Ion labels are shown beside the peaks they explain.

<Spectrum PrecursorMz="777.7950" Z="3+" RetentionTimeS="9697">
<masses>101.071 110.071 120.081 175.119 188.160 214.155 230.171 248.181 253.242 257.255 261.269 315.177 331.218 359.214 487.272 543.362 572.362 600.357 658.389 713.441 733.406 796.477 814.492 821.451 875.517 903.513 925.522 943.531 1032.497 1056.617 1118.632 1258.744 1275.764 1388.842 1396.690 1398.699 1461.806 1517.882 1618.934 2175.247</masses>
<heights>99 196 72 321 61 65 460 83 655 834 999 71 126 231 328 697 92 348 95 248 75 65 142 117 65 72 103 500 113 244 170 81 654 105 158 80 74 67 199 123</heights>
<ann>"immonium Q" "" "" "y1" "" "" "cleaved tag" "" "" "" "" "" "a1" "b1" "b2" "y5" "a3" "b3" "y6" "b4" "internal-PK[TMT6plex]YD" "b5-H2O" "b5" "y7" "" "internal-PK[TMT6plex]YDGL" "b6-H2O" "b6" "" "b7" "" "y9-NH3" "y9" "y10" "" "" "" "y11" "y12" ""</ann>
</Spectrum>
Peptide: [TMT6plex]-EQLLTEIPK[TMT6plex]YDGLVVR, 0.99
Formula: C101[13C]8H181N23[15N]2O30
Theoretical neutral mass: 2330.3615 Da
Share of listed intensity explained: 59%
Cleavages seen: 11 of 15
Species: Mytilus galloprovincialis
Precursor neutral mass: 2330.363 Da
Residues the ladder does not order: P8-K9, G12-V15

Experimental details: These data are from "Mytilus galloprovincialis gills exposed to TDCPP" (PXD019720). Taxon: Mytilus galloprovincialis. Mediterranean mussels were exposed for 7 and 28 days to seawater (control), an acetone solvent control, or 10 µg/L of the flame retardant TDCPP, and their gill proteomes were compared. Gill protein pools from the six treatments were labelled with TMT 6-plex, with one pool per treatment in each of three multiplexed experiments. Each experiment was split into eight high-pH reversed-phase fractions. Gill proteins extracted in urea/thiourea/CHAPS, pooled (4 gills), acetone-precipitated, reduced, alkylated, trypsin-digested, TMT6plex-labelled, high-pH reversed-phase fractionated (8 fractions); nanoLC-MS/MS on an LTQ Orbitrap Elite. Conditions of this sample: run type: fraction series; material: gills; mixed conditions: control, solvent control (acetone) and TDCPP 10 µg/L at 7 and 28 days; extract: high pH reversed-phase peptide fraction; fraction: fraction 5. Digested with trypsin. The measurements were made on LTQ Orbitrap Elite.